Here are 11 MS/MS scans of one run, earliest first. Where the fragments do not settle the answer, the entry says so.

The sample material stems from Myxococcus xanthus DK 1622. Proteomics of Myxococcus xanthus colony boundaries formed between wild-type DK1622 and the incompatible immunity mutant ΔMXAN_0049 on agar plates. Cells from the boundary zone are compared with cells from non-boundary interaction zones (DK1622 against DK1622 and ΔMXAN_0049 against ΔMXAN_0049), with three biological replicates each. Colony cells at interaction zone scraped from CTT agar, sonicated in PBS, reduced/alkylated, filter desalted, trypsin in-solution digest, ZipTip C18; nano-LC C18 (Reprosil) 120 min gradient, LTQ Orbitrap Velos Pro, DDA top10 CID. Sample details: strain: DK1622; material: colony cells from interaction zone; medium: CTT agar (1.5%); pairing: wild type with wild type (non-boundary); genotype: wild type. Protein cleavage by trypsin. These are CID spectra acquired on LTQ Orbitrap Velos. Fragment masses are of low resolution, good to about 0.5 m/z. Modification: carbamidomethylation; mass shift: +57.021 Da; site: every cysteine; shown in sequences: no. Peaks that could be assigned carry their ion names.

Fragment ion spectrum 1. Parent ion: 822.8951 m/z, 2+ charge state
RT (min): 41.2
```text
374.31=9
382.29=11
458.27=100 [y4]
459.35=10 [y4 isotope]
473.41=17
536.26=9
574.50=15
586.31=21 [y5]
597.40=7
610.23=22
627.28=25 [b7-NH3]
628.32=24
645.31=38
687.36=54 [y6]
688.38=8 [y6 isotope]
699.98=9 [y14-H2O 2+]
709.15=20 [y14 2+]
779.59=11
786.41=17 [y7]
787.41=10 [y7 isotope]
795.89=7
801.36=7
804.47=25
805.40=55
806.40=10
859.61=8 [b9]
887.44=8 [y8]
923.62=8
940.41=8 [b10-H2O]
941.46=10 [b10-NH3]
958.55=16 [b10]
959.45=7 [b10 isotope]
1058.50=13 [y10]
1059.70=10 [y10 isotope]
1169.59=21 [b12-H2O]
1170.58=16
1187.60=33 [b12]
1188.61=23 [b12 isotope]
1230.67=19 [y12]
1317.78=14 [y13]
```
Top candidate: VEVSGDGNTVTQPADR
Confidence: 99%
Lower-ranked matches: none
Molecular formula: C66H109N21O28; Mass error: +0.3 ppm; Explained intensity: 62%; Taxon: Myxococcus xanthus; Measured neutral mass: 1643.776 Da; Order not shown by the fragments: V1-E2, G5-D6, G7-N8, P13-R16

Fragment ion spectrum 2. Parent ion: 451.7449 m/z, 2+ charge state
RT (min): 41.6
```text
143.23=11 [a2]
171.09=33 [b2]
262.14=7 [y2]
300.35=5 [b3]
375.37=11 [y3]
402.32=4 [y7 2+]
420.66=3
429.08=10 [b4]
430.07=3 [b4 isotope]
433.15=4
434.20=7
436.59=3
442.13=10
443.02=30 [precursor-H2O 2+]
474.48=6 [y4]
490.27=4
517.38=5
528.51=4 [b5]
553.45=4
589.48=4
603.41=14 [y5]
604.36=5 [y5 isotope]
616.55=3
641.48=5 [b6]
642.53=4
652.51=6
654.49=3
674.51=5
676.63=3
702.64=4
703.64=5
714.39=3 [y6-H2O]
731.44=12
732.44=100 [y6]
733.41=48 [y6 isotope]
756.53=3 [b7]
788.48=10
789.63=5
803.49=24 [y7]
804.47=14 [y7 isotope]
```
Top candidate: VAEEVLDK
Confidence: 99%
Lower-ranked matches: none
Molecular formula: C39H67N9O15; Mass error: -0.5 ppm; Explained intensity: 77%; Taxon: Myxococcus xanthus; Measured neutral mass: 901.475 Da; Order not shown by the fragments: none

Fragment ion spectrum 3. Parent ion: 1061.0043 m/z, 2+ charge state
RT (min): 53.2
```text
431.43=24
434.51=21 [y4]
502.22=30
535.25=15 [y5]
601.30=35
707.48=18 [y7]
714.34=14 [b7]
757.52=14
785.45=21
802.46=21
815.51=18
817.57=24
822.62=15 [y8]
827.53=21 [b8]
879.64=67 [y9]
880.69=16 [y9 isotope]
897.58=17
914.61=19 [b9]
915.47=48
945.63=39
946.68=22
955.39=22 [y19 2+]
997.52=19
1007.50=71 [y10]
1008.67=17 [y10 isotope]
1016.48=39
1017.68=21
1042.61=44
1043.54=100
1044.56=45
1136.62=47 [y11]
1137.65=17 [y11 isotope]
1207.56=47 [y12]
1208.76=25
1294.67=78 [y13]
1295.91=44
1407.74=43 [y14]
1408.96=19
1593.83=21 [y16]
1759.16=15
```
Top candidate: LVAEDGELSAEQGDTATATSR
Confidence: 99%
Lower-ranked matches: none
Molecular formula: C85H141N25O38; Mass error: +3.4 ppm; Explained intensity: 45%; Taxon: Myxococcus xanthus; Measured neutral mass: 2119.994 Da; Order not shown by the fragments: L1-V2, A3-D5, G6-E7, T15-A16, A18-R21

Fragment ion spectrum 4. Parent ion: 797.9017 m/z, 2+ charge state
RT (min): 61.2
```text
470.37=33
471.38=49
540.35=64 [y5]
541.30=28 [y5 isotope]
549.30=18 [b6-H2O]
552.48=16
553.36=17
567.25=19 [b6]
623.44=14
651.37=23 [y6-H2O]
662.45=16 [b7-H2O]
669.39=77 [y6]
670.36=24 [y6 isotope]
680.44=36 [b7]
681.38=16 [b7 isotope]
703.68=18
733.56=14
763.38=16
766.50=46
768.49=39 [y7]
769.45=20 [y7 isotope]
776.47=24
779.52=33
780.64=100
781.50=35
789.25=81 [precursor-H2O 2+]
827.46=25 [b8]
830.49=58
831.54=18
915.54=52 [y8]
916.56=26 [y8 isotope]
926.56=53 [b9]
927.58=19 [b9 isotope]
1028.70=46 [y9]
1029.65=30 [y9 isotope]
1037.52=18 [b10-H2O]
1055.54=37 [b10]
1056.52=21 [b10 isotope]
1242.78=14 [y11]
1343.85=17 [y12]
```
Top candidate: GGHTDVLFVEPNPGR
Confidence: 99%
Lower-ranked matches: none
Molecular formula: C70H107N21O22; Mass error: -0.7 ppm; Explained intensity: 62%; Taxon: Myxococcus xanthus; Measured neutral mass: 1593.789 Da; Order not shown by the fragments: G1-H3, D5-V6, P11-R15

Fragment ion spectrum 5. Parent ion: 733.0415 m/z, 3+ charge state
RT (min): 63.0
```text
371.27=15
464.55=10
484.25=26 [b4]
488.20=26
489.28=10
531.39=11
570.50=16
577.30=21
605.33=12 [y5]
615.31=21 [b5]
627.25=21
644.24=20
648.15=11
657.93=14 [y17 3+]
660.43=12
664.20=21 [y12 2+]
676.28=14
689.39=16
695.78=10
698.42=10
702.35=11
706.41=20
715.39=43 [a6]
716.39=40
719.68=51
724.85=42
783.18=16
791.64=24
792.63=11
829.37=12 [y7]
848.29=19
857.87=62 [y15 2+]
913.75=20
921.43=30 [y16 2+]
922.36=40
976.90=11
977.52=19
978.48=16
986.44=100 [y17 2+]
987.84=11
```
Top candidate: LLEQMQQEGLVVSHTNSQR
Confidence: 99%
Lower-ranked matches: none
Molecular formula: C91H153N29O32S; Mass error: +3.2 ppm; Explained intensity: 37%; Taxon: Myxococcus xanthus; Measured neutral mass: 2196.103 Da; Order not shown by the fragments: E8-V12, S13-H14, T15-R19

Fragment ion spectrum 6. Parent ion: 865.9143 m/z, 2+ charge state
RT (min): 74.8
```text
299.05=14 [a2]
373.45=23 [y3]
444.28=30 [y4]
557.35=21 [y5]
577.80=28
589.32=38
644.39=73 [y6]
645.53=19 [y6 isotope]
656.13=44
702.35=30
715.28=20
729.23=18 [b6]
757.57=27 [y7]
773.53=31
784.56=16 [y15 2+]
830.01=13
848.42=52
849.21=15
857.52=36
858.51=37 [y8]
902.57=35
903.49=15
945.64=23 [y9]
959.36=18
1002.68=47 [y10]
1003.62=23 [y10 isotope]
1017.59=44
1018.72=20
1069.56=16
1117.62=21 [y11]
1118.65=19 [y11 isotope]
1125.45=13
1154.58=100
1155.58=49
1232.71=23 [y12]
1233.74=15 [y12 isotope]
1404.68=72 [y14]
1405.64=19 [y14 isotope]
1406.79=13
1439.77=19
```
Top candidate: YYGDDDGSTLSLAVVR
Confidence: 99%
Lower-ranked matches: none
Molecular formula: C75H115N19O28; Mass error: -1.1 ppm; Explained intensity: 45%; Taxon: Myxococcus xanthus; Measured neutral mass: 1729.814 Da; Order not shown by the fragments: G3-D4, V14-R16

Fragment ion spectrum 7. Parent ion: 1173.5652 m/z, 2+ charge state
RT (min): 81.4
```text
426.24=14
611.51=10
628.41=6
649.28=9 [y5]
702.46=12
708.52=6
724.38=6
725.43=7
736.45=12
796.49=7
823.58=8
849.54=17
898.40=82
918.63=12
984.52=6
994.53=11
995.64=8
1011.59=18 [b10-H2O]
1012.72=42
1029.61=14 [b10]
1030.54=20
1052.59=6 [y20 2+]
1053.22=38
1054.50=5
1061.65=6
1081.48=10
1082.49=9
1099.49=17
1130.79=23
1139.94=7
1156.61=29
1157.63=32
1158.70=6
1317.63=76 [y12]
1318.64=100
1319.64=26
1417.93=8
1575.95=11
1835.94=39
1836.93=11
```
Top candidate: ELPTAPYGTVPGTEGNIVEDMR
Confidence: 60%
Lower-ranked matches: other (confidence 40%)
Measured neutral mass: 2345.116 Da

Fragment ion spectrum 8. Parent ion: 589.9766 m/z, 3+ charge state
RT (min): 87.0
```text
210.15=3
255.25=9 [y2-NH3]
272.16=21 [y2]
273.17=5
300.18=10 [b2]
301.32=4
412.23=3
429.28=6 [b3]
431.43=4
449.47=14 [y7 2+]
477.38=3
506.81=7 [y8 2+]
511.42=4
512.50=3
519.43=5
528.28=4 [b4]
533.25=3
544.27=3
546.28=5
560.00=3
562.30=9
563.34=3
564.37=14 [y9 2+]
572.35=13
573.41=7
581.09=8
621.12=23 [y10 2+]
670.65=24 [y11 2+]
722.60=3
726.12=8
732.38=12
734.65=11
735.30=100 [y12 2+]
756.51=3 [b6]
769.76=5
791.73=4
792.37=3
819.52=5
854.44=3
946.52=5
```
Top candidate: WIEVLDDPFRPQPR
Confidence: 99%
Lower-ranked matches: none
Molecular formula: C82H122N22O22; Mass error: -1.4 ppm; Explained intensity: 62%; Taxon: Myxococcus xanthus; Measured neutral mass: 1766.908 Da; Order not shown by the fragments: W1-I2, P8-Q12, P13-R14

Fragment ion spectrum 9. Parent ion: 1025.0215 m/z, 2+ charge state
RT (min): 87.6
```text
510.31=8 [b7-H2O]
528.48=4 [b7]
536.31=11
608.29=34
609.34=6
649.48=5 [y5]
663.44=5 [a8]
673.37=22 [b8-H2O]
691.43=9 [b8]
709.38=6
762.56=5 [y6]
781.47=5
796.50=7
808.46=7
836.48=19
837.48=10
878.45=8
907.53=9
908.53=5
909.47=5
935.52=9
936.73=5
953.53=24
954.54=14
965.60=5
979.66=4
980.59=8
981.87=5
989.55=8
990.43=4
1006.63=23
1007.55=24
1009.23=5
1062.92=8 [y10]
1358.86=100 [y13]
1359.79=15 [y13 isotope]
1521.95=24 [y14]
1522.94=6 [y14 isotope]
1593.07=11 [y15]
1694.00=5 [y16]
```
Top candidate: GGAVATAYPQASAAALEMLEK
Confidence: 90%
Lower-ranked matches: none
Molecular formula: C89H145N23O30S; Mass error: +1.8 ppm; Explained intensity: 46%; Taxon: Myxococcus xanthus; Measured neutral mass: 2048.028 Da; Order not shown by the fragments: G1-A5, P9-A11, S12-A15, E17-K21

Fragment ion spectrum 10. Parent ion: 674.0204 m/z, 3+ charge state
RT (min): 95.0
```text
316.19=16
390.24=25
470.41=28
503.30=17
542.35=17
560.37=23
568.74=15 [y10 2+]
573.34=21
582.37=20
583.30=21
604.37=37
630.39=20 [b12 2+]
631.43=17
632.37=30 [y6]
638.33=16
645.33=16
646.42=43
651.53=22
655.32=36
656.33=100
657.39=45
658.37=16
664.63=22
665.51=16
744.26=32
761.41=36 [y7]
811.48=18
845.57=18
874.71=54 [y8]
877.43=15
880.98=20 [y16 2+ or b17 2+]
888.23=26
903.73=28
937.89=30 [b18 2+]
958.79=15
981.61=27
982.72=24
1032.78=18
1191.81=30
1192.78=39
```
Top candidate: ATSPVLLSDYVLEDAEGLK
Confidence: 90%
Lower-ranked matches: none
Molecular formula: C90H146N20O32; Mass error: -0.9 ppm; Explained intensity: 19%; Taxon: Myxococcus xanthus; Measured neutral mass: 2019.039 Da; Order not shown by the fragments: A1-D9, Y10-V11, D14-L18

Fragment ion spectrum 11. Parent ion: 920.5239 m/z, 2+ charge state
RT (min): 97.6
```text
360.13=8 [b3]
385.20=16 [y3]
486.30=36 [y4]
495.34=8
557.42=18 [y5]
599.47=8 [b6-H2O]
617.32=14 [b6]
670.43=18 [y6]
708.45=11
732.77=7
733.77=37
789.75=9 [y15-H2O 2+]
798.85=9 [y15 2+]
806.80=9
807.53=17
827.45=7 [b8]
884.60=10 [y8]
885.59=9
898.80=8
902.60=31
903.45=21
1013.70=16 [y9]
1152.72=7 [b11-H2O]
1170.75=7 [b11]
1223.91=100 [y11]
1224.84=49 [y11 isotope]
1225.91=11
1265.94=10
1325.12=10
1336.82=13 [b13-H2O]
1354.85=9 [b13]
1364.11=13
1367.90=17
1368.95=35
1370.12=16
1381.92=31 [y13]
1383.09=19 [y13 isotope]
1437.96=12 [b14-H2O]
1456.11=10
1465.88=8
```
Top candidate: IMDVGTPIETLLATPLR
Confidence: 90%
Lower-ranked matches: none
Molecular formula: C82H142N20O25S; Mass error: +8.5 ppm; Explained intensity: 59%; Taxon: Myxococcus xanthus; Measured neutral mass: 1839.033 Da; Order not shown by the fragments: I1-M2, G5-T6, P7-I8, T10-L11, P15-R17